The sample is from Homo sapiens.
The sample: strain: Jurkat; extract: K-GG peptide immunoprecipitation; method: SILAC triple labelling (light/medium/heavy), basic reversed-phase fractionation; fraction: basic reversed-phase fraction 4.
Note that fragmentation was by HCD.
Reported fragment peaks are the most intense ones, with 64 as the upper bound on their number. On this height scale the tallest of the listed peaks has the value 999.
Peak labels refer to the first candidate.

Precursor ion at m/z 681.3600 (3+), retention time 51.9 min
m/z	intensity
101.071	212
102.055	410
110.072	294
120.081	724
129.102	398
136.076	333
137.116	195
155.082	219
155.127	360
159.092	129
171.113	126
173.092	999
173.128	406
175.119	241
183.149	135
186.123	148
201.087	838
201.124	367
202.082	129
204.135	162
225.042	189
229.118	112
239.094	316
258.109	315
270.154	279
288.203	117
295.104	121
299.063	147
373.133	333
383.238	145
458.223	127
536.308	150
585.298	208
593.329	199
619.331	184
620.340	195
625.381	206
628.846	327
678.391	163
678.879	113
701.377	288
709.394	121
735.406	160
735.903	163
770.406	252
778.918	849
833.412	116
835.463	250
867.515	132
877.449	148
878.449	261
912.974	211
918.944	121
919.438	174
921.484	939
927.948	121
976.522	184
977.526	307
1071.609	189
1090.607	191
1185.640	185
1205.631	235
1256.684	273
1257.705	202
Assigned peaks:
102.055  E immonium
110.072  H immonium
120.081  F immonium
173.092  a_2
201.087  b_2
258.109  b_3
288.203  y_2
373.133  b_4
593.329  y_10++
620.340  y_11-NH3++
628.846  y_11++
678.391  y_12++
735.406  y_13++
735.903  y_13++ M+1
770.406  y_14-NH3++
778.918  y_14++
835.463  y_15++
912.974  y_17-NH3++
921.484  y_17++
1256.684  y_11
Proposed sequence: AEGDISNVAN[+0.9840]GFKSHLIRL - strong
Modified residues: deamidation on N10; Chemical formula: C89H144N26O29; Monoisotopic mass: 2041.0593 Da; Precursor error: -0.5 ppm; Explained intensity: 48%; Bonds covered: 9 of 18; Source protein: Ataxin-10 (ATXN10, Q9UBB4); Precursor neutral mass: 2041.058 Da